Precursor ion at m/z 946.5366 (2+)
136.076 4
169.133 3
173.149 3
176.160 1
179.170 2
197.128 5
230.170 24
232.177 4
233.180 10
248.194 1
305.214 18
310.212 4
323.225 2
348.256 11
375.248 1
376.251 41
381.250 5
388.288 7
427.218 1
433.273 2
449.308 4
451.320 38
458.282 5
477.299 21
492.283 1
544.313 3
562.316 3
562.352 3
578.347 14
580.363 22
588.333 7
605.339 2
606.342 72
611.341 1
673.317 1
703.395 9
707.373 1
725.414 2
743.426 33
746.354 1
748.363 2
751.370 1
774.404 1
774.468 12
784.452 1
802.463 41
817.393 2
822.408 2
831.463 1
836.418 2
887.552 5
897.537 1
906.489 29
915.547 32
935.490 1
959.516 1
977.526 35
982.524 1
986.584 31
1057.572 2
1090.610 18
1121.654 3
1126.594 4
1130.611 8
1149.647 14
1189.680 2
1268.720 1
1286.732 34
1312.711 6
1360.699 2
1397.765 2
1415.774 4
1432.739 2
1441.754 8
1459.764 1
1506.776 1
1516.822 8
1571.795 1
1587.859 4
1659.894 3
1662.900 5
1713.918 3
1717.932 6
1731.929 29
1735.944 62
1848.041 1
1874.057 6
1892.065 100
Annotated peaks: 451.320 y1+ | 580.363 y2+ | 743.426 y3+ | 906.489 y4+ | 977.526 y5+ | 1090.610 y6+ | 1189.680 y7+ | 1286.732 y8+ | 1415.774 y9+ | 1516.822 y10+ | 376.251 b1+ | 477.299 b2+ | 606.342 b3+ | 703.395 b4+ | 802.463 b5+ | 915.547 b6+ | 986.584 b7+ | 1149.647 b8+ | 1312.711 b9+ | 1441.754 b10+ | 562.352 y2-H2O+ | 725.414 y3-H2O+ | 959.516 y5-H2O+ | 1268.720 y8-H2O+ | 1397.765 y9-H2O+ | 588.333 b3-H2O+ | 784.452 b5-H2O+ | 897.537 b6-H2O+ | 348.256 a1+ | 449.308 a2+ | 578.347 a3+ | 774.468 a5+ | 887.552 a6+ | 1121.654 a8+ | 1892.065 precursor+ | 169.133 PV-CO internal | 197.128 PV internal | 310.212 PVI internal | 381.250 PVIA internal | 427.218 TEPV internal | 544.313 PVIAY internal | 707.373 PVIAYY internal | 136.076 Y immonium | 305.214 intact tag
Peptide matches: {"(tmtpro)-ATEPVIAYYEK(tmtpro)": "99%"}
Theoretical neutral mass: 1891.0588 Da | Explained intensity: 76% | Bonds covered: 10 of 10 | From protein: Adenylate kinase isoenzyme 1 (AK1, A0A9F2R323) | Protein's organism: Python bivittatus

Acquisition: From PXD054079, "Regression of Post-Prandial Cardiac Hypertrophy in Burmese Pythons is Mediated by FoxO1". Species: Python bivittatus. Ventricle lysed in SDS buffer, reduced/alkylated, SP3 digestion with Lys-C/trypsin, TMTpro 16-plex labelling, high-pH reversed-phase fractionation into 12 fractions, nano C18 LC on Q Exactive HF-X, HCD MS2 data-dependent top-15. Experimental condition: material: heart ventricle tissue; mixed: pooled feeding timepoints (TMT multiplex). The proteins underwent trypsin digestion. Instrument = Q Exactive HF-X. The software merged each recognised isotope cluster into one peak at charge 1.